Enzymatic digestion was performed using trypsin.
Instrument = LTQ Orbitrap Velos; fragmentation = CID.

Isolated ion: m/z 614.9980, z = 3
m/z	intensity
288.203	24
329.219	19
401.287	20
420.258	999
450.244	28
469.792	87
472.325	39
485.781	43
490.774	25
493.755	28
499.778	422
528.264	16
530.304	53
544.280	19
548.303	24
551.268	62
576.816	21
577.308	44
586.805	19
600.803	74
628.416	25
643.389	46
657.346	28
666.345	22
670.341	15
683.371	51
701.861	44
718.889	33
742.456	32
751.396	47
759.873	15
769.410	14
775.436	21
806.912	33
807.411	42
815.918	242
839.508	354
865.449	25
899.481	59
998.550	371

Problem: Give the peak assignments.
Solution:
288.20 → y2
493.76 → b9^2
530.30 → y4
544.28 → y14^3
551.27 → b10^2
600.80 → b11^2
643.39 → y5
657.35 → b12^2
666.35 → y11^2
701.86 → y12^2
742.46 → y6
751.40 → y13^2
806.91 → y14-H2O^2
807.41 → y14-NH3^2
815.92 → y14^2
865.45 → y15^2

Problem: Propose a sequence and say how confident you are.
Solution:
* IVEVAHHAEN[Deamidated]VLNQLR, high